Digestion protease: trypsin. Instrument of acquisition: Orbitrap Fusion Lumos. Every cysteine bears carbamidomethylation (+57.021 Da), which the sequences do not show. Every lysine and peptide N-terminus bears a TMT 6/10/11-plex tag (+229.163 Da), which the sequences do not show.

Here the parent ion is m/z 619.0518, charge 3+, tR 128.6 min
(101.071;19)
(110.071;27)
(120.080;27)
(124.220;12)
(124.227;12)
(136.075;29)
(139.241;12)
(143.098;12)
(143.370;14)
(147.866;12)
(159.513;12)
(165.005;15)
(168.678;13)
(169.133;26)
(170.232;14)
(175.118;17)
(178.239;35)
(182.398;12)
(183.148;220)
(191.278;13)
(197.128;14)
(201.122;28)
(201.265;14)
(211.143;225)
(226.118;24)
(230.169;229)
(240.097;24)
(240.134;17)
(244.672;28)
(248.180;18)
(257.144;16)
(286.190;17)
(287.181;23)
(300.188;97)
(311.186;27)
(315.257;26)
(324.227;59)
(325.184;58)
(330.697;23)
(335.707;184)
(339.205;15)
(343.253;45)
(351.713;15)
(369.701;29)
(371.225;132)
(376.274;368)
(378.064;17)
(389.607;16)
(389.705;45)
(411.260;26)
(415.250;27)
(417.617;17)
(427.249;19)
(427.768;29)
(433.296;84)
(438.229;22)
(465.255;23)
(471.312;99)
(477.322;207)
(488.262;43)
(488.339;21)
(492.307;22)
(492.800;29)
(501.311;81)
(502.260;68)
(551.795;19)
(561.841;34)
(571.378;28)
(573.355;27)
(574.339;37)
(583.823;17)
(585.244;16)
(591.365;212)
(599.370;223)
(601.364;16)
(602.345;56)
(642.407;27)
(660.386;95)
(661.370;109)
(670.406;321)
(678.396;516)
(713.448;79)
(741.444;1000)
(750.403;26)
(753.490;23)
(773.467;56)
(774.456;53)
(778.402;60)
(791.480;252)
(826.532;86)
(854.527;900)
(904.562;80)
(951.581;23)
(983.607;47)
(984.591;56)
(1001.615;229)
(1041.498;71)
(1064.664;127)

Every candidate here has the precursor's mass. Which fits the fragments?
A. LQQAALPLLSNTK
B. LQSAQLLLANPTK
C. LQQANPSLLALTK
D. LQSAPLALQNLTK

Choice A, LQQAALPLLSNTK.

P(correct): 99%
Annotated peaks: Imm-Q (101.071), LP-CO internal (183.148), LS internal (201.122), LP internal (211.143), intact tag (230.169), y_3-H2O^2 (287.181), a_1 (315.257), LPL internal (324.227), y_4-H2O^2 (330.697), b_1 (343.253), y_1 (376.274), PLLS internal (411.260), b_2 (471.312), y_2 (477.322), y_7-H2O^2 (492.307), y_7-NH3^2 (492.800), y_7^2 (501.311), a_3 (571.378), y_3-H2O (573.355), y_3-NH3 (574.339), y_3 (591.365), b_3 (599.370), y_4-H2O (660.386), y_4-NH3 (661.370), b_4 (670.406), y_4 (678.396), a_5 (713.448), b_5 (741.444), y_5-H2O (773.467), y_5-NH3 (774.456), y_5 (791.480), a_6 (826.532), b_6 (854.527), y_6 (904.562), b_7 (951.581), y_7-H2O (983.607), y_7-NH3 (984.591), y_7 (1001.615), b_8 (1064.664)